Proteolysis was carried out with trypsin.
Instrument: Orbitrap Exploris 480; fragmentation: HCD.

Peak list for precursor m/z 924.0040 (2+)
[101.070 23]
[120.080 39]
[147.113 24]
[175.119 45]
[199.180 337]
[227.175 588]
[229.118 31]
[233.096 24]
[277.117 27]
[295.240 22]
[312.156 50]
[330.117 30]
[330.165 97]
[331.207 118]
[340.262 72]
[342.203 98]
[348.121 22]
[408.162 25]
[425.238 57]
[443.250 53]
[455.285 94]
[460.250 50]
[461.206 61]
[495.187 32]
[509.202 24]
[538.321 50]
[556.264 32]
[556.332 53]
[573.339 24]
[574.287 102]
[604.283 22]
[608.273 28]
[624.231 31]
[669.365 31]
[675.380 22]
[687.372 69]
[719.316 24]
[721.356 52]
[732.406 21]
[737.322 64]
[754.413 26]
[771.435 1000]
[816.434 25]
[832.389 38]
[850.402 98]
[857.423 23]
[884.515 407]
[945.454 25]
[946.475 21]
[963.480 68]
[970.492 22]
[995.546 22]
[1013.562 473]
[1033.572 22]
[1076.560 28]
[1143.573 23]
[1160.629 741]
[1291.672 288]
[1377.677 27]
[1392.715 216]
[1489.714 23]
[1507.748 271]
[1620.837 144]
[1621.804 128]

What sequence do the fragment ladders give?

The precursor m/z of 924.0040 at charge 2+ translates to a neutral mass of 1845.993 Da.

y ions, from the C-terminus, starting at water plus a proton (19.018):
y1 175.119: +156.101 = R
y 331.207: +156.088 = a gap that could be R, or G + V
y 460.250: +129.043 = E
y 573.339: +113.089 = L/I
y 771.435: +198.096 = a gap that could be P + T
y 884.515: +113.080 = L/I
y 1013.562: +129.047 = E
y 1160.629: +147.067 = F
y 1291.672: +131.043 = M
y 1392.715: +101.043 = T
y 1507.748: +115.033 = D
y 1620.837: +113.089 = L/I
What is left from the last y ion to MH+: 226.16 = a gap consistent with L/I + L/I

b-ion ladder, read starting at the N-terminus, from a single proton (1.007):
b2 227.175: +226.168 = a gap consistent with L/I + L/I
b3 340.262: +113.087 = L/I
b4 455.285: +115.023 = D
b5 556.332: +101.047 = T
b6 687.372: +131.040 = M
b8 963.480: +276.108 = a gap that could be E + F
b9 1076.560: +113.080 = L/I

That gives [226.168 Da]LDTMFEL[198.096 Da]LE[156.088 Da]R; these steps do not settle the rest. Leu and Ile weigh the same, so both are written L.

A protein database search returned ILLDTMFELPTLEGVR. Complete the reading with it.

IL accounts for the 226.168 gap (calc. 226.168).
PT accounts for the 198.096 gap (calc. 198.100).
GV accounts for the 156.088 gap (calc. 156.090).
The whole peptide comes to 1845.991 Da, against 1845.993 measured.

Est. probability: 0.99
Interpreted peaks:
120.08  immonium F
175.12  y1
199.18  a2
227.18  b2
229.12  int. LD
233.10  int. TM
277.12  int. FE
312.16  int. LDT-H2O
330.17  int. LDT
331.21  y3
340.26  b3
342.20  int. LLD
348.12  int. DTM
443.25  int. LLDT
455.29  b4
460.25  y4
461.21  int. LDTM
495.19  int. DTMF
509.20  int. TMFE
538.32  b5-H2O
556.33  b5
573.34  y5
669.37  b6-H2O
687.37  b6
754.41  y7-NH3
771.44  y7
816.43  b7-H2O
884.52  y8
963.48  b8
995.55  y9-H2O
1013.56  y9
1076.56  b9
1160.63  y10
1291.67  y11
1392.72  y12
1489.71  y13-H2O
1507.75  y13
1620.84  y14